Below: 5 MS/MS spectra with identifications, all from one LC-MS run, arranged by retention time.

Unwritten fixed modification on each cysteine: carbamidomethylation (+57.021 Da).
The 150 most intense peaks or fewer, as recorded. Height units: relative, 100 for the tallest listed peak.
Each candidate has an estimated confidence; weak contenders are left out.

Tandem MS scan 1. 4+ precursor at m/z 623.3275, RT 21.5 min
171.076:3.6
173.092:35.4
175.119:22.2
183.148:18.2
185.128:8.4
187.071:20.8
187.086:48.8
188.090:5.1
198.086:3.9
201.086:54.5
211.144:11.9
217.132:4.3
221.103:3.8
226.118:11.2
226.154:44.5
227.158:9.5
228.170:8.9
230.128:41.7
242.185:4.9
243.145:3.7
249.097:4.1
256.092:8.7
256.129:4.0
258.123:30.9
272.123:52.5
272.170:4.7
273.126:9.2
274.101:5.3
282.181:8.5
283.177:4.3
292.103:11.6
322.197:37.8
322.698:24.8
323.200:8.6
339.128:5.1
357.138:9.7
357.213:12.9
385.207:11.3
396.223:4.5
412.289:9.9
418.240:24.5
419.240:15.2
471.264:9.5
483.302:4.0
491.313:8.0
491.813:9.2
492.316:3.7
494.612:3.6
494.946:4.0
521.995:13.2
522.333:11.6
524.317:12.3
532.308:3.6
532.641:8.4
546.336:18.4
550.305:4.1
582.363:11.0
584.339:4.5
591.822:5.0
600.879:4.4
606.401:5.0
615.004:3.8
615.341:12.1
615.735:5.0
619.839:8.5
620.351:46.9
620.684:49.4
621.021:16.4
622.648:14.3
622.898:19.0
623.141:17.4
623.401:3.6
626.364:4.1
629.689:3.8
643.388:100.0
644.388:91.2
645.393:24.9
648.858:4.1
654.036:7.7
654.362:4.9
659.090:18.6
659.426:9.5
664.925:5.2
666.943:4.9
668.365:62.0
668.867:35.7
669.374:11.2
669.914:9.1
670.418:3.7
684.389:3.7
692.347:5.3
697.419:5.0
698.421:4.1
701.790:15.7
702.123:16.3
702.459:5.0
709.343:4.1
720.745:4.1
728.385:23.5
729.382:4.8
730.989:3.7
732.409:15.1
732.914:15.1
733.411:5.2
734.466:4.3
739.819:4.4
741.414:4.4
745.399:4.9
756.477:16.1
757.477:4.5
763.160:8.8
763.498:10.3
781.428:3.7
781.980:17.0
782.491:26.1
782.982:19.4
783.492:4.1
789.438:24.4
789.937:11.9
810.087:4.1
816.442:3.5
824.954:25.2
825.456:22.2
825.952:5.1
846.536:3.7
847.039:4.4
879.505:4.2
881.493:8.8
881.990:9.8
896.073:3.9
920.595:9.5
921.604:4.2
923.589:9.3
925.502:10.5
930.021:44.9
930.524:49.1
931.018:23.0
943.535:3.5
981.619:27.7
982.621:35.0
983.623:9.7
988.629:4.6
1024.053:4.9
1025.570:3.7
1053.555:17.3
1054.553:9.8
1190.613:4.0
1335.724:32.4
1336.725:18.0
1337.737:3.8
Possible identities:
* AWGESTPLANKPGKQSGHPKFPR, 99%
Modifications: none
Stretches of unproven order: A1-W2, G3-E4, G13-K14, S16-F21
Fragment matches:
175.119  y1
230.128  a2
256.092  GES-H2O internal
258.123  b2
272.170  y2
274.101  GES internal
282.181  PLA internal
283.177  KPG internal
396.223  PLAN internal
524.317  PLANK internal
550.305  y15^3+
619.839  y11^2+
620.351  y17^3+
620.684  y17^3+ isotope
621.021  y17^3+ 2nd isotope
654.036  y18^3+
668.365  y12^2+
668.867  y12^2+ isotope
669.374  y12^2+ 2nd isotope
732.409  y13^2+
732.914  y13^2+ isotope
733.411  y13^2+ 2nd isotope
789.438  y14^2+
789.937  y14^2+ isotope
816.442  y15-NH3^2+
824.954  y15^2+
825.456  y15^2+ isotope
825.952  y15^2+ 2nd isotope
881.493  y16^2+
881.990  y16^2+ isotope
925.502  y8
930.021  y17^2+
930.524  y17^2+ isotope
931.018  y17^2+ 2nd isotope
1024.053  y19^2+
1053.555  y9
1054.553  y9 isotope
1335.724  y12
1336.725  y12 isotope
1337.737  y12 2nd isotope

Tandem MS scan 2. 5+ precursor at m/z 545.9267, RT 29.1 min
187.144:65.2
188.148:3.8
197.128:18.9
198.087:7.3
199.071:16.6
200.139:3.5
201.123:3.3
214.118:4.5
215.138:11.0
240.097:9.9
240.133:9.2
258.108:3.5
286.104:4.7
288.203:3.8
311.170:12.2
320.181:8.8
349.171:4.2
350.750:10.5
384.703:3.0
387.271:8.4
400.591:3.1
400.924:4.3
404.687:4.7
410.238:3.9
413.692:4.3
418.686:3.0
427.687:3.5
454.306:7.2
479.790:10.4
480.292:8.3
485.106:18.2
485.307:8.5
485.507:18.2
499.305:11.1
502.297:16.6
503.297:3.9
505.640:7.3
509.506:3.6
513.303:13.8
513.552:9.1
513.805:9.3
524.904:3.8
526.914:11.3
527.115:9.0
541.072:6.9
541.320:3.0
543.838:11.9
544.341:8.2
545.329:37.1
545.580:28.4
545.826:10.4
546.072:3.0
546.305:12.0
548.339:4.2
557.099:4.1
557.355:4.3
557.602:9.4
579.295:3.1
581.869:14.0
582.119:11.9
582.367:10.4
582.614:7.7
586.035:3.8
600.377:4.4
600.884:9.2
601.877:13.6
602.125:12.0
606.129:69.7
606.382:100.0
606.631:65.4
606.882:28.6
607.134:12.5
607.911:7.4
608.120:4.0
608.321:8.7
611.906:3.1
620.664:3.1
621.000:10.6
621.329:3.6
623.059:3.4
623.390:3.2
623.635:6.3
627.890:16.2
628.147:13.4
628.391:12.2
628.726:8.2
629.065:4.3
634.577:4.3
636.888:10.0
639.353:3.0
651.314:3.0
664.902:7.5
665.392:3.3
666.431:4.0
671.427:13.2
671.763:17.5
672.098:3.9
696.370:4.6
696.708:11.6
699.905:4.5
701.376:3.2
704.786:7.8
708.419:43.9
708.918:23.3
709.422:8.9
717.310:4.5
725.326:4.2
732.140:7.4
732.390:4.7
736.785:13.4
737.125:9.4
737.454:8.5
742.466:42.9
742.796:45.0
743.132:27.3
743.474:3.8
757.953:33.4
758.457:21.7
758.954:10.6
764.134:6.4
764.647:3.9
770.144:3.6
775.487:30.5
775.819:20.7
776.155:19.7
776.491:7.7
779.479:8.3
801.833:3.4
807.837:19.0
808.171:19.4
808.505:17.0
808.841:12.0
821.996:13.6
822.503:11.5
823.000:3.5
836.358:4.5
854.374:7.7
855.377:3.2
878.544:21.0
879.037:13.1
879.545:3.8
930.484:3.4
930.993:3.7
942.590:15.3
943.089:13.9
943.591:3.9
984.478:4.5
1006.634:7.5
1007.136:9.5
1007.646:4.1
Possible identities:
* (+43.01)-SSSPVNVKKLKVSELKEELKKRR, 99%
Modifications: carbamylation on the N-terminus
Stretches of unproven order: S1-S3, N6-V7, L19-R23
Fragment matches:
311.170  PVN internal
350.750  y5^2+
400.591  y9^3+
400.924  y9^3+ isotope
410.238  PVNV internal
479.790  y7^2+
480.292  y7^2+ isotope
485.106  y20^5+
485.307  y20^5+ isotope
485.507  y20^5+ 2nd isotope
505.640  y12^3+
543.838  y8^2+
544.341  y8^2+ isotope
548.339  y13^3+
586.035  y14^3+
600.377  y9^2+
664.902  y10^2+
666.431  PVNVKK internal
671.427  y16^3+
671.763  y16^3+ isotope
672.098  y16^3+ 2nd isotope
699.905  y11-NH3^2+
708.419  y11^2+
708.918  y11^2+ isotope
709.422  y11^2+ 2nd isotope
742.466  y18^3+
742.796  y18^3+ isotope
743.132  y18^3+ 2nd isotope
757.953  y12^2+
758.457  y12^2+ isotope
758.954  y12^2+ 2nd isotope
775.487  y19^3+
775.819  y19^3+ isotope
776.155  y19^3+ 2nd isotope
776.491  y19^3+ 3rd isotope
807.837  y20^3+
808.171  y20^3+ isotope
808.505  y20^3+ 2nd isotope
808.841  y20^3+ 3rd isotope
821.996  y13^2+
822.503  y13^2+ isotope
823.000  y13^2+ 2nd isotope
878.544  y14^2+
942.590  y15^2+
943.089  y15^2+ isotope
943.591  y15^2+ 2nd isotope
1006.634  y16^2+
1007.136  y16^2+ isotope
1007.646  y16^2+ 2nd isotope

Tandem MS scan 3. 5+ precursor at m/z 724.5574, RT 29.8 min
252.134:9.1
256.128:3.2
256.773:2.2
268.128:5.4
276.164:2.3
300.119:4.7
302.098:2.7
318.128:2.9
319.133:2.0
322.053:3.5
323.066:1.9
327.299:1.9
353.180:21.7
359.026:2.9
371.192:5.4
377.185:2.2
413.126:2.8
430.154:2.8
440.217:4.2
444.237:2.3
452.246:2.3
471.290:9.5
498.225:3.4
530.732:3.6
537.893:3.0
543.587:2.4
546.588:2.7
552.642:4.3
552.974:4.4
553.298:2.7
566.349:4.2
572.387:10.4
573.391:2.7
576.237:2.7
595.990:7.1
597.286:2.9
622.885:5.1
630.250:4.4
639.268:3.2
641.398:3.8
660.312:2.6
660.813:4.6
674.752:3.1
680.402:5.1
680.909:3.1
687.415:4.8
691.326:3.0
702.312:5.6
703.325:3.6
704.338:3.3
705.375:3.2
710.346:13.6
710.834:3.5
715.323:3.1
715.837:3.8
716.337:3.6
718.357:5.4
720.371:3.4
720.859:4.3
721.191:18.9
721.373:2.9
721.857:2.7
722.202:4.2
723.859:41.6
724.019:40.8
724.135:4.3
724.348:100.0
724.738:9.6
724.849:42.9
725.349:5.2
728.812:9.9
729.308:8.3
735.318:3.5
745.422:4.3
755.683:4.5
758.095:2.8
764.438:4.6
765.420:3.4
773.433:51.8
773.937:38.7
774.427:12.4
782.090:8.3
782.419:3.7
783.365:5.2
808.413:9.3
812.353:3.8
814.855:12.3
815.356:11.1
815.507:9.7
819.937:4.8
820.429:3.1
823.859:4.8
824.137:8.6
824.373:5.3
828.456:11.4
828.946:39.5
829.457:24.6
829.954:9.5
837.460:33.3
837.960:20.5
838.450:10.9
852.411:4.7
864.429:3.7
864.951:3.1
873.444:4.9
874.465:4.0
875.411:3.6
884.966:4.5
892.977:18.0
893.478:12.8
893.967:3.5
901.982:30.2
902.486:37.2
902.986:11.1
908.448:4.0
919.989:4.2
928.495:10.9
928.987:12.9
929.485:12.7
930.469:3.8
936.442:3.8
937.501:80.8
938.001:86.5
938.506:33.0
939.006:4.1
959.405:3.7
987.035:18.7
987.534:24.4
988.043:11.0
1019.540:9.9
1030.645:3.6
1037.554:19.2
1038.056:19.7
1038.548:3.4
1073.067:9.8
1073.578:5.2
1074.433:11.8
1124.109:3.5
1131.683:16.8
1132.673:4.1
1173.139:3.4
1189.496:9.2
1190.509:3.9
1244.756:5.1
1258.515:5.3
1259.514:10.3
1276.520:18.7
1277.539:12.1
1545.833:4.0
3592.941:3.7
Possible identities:
* TTDEGAKNNEESPTATVAEQGEDITSKKDRGVLK, 99%
Modifications: none
Stretches of unproven order: T1-D3, E4-K7, N8-E10, P13-T14, G21-E22, S26-K27, R30-K34
Fragment matches:
300.119  b3-H2O
302.098  DEG internal
318.128  b3
371.192  PTAT internal
430.154  QGED internal
530.732  b10^2+
566.349  y10^2+
572.387  y5
573.391  y5 isotope
622.885  y11^2+
630.250  b12-NH3^2+
680.402  y12^2+
680.909  y12^2+ isotope
687.415  y6
703.325  b7
728.812  b14-H2O^2+
729.308  b14-H2O^2+ isotope
773.433  y14^2+
773.937  y14^2+ isotope
814.855  b16-H2O^2+
815.356  b16-H2O^2+ isotope
815.507  y7
823.859  b16^2+
828.456  y15-H2O^2+
828.946  y15-NH3^2+
837.460  y15^2+
837.960  y15^2+ isotope
892.977  y16-H2O^2+
893.478  y16-H2O^2+ isotope
901.982  y16^2+
902.486  y16^2+ isotope
902.986  y16^2+ 2nd isotope
928.495  y17-H2O^2+
937.501  y17^2+
938.001  y17^2+ isotope
938.506  y17^2+ 2nd isotope
939.006  y17^2+ 3rd isotope
987.035  y18^2+
987.534  y18^2+ isotope
988.043  y18^2+ 2nd isotope
1030.645  y9
1037.554  y19^2+
1038.056  y19^2+ isotope
1073.067  y20^2+
1131.683  y10
1189.496  b11
1190.509  b11 isotope
1244.756  y11
1258.515  b12-H2O
1259.514  b12-NH3
1276.520  b12

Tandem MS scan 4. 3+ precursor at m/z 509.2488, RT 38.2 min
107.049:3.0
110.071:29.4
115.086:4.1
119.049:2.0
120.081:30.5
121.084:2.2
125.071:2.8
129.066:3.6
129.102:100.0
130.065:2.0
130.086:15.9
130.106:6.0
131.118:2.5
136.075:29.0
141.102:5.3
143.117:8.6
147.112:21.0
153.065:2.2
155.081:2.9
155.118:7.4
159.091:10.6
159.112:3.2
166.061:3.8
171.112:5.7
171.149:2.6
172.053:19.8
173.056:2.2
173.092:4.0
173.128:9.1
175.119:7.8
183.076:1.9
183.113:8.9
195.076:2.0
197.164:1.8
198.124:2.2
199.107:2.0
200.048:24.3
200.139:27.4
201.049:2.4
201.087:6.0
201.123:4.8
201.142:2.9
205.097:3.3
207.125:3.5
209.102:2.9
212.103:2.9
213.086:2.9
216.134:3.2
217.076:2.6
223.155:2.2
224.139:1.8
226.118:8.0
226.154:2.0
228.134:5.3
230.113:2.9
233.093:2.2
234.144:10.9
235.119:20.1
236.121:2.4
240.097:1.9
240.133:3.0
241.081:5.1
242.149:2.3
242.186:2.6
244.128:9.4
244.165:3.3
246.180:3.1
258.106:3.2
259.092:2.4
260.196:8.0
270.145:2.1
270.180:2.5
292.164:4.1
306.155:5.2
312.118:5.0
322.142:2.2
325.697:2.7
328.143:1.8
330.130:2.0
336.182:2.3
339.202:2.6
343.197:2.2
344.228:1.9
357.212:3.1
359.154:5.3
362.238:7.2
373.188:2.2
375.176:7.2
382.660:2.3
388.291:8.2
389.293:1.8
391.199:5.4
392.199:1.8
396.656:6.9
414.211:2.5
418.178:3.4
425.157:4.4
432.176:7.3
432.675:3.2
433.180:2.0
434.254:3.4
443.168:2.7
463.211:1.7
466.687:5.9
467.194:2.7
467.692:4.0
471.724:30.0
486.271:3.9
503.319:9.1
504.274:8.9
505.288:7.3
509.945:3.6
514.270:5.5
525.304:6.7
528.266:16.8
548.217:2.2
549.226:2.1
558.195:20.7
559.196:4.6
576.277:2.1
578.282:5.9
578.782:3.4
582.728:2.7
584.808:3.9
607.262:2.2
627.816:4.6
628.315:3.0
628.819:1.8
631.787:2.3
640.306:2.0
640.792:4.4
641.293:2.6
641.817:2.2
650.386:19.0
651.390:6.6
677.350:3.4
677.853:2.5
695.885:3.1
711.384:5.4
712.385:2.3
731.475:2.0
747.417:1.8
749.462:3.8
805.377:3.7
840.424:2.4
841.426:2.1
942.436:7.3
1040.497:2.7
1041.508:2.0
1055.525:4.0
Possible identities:
* NLQEAEEWYKSK isolated at M+1, 90%
Modifications: none
Stretches of unproven order: N1-L2, Q3-E4, A5-E6
Fragment matches:
129.102  y1-H2O
130.086  y1-NH3
130.106  y1-H2O isotope
136.075  immonium Y
147.112  y1
159.091  immonium W
200.139  a2
216.134  y2-H2O
228.134  b2
234.144  y2
344.228  y3-H2O
362.238  y3
525.304  y4
576.277  y9-H2O^2+
640.306  y10-H2O^2+
640.792  y10-NH3^2+
641.293  y10-NH3^2+ isotope
711.384  y5
712.385  y5 isotope
840.424  y6
841.426  y6 isotope
1040.497  y8
1041.508  y8 isotope

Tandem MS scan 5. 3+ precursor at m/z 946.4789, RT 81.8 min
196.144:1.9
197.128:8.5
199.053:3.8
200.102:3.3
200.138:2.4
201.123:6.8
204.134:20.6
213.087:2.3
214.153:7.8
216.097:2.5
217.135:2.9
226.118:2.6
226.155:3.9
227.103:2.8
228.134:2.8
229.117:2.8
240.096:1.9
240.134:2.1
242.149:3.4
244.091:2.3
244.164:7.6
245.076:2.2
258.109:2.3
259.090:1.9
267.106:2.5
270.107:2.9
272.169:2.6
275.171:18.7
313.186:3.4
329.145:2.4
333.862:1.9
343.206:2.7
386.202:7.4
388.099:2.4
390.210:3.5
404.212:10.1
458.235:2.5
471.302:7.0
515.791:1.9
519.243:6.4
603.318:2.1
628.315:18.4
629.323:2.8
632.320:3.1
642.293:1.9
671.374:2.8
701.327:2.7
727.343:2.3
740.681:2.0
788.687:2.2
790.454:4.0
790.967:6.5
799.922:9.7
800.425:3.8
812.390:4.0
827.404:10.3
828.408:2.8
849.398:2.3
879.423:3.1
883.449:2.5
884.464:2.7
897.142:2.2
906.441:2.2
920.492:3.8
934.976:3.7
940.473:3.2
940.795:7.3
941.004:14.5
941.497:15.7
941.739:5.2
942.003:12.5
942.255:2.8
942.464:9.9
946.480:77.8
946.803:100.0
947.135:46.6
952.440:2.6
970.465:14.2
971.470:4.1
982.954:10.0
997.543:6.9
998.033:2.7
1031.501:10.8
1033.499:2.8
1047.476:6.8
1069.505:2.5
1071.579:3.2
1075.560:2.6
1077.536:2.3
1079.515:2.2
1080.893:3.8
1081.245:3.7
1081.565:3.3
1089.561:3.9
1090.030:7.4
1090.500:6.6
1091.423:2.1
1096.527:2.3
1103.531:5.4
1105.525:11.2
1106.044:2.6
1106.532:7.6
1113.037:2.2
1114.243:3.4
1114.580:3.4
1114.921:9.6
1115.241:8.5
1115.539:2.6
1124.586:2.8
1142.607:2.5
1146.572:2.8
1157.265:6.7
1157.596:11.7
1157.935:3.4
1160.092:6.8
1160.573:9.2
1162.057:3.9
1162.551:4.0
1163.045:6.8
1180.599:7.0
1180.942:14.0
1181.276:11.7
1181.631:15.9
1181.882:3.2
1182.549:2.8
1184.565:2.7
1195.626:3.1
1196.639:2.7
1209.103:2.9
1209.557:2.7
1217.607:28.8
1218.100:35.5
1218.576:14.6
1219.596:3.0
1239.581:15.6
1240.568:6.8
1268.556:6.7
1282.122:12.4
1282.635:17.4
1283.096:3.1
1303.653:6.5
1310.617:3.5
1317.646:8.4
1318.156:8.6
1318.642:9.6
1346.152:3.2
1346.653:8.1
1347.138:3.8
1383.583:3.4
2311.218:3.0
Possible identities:
* GWLRDPSASPGDAGEQAIRQILDEAGK, 99%
Modifications: none
Stretches of unproven order: G1-R4, P6-S7, P10-D12, G14-E15, Q16-I21
Fragment matches:
204.134  y2
240.096  AGE-H2O internal
244.091  GDA internal
258.109  AGE internal
270.107  PGD internal
275.171  y3
313.186  QAI internal
329.145  EQA internal
386.202  y4-H2O
404.212  y4
519.243  y5
628.315  b5
629.323  b5 isotope
632.320  y6
671.374  y12^2+
799.922  y15^2+
800.425  y15^2+ isotope
812.390  b7
883.449  b8
940.473  precursor-H2O^3+
940.795  precursor-NH3^3+
946.480  precursor^3+
970.465  b9
971.470  b9 isotope
1096.527  y22-H2O^2+
1103.531  b21^2+
1160.092  b22^2+
1163.045  y23^2+
1209.103  b23-NH3^2+
1217.607  b23^2+
1218.100  b23^2+ isotope
1239.581  b12
1282.122  b24^2+
1282.635  b24^2+ isotope
1310.617  b13
1317.646  b25^2+
1318.156  b25^2+ isotope
1346.152  b26^2+
1346.653  b26^2+ isotope

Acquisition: The biological material was derived from Homo sapiens. Experimental condition: clinical group: rheumatoid arthritis; material: CD14+ monocytes; method: LC-MS/MS Q Exactive. Protease: trypsin. MS/MS fragmentation: HCD.